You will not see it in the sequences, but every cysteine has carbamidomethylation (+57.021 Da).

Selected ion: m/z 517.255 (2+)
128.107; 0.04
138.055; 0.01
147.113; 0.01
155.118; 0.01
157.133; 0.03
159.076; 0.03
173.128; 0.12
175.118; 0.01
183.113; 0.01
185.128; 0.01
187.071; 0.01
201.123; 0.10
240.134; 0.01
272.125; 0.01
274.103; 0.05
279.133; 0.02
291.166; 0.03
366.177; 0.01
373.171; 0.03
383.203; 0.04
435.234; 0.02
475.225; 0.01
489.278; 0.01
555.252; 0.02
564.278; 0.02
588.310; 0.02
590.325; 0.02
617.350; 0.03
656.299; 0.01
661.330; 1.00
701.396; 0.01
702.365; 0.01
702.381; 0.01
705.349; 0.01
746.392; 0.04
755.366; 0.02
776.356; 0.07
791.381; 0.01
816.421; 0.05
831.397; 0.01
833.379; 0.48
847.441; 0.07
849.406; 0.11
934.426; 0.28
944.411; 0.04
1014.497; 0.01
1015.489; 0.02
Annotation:
y2+	279.133
y3+	435.234
y4+	564.278
y5+	661.330
y6+	776.356
y7+	833.379
y8+	934.426
b2+	201.123
b4+	373.171
b7+	755.366
b2-H2O+	183.113
b3-H2O+	240.134
a2+	173.128
internal-TG	159.076
internal-TGD	274.103
internal-PER	383.203
Candidate peptides: {"VTGDPERPY": "90%"}
Elemental formula: C45H68N12O16; Theoretical neutral mass: 1032.4876 Da; Matched intensity: 76%; Taxon: Schaalia odontolytica; Termini: one end was not made by the enzyme; Stretches of unproven order: P8-Y9

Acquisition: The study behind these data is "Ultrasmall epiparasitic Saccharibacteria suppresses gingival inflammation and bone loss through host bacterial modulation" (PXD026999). Source species: Schaalia odontolytica. The study asks how association with the ultrasmall epibiont Saccharibacteria (TM7) changes its host bacterium Schaalia odontolytica XH001 and its ability to induce periodontal inflammation. Cell wall proteomes of XH001 cultures with and without the TM7 epibiont (5 biological replicates each) were compared by nanoLC-MS/MS. Recorded for this sample: material: cell wall; medium: brain heart infusion (BHI) broth; time: 24 h growth; extract: mutanolysin-released cell wall proteins. Digestion was done with trypsin. Instrument of acquisition: Orbitrap Fusion.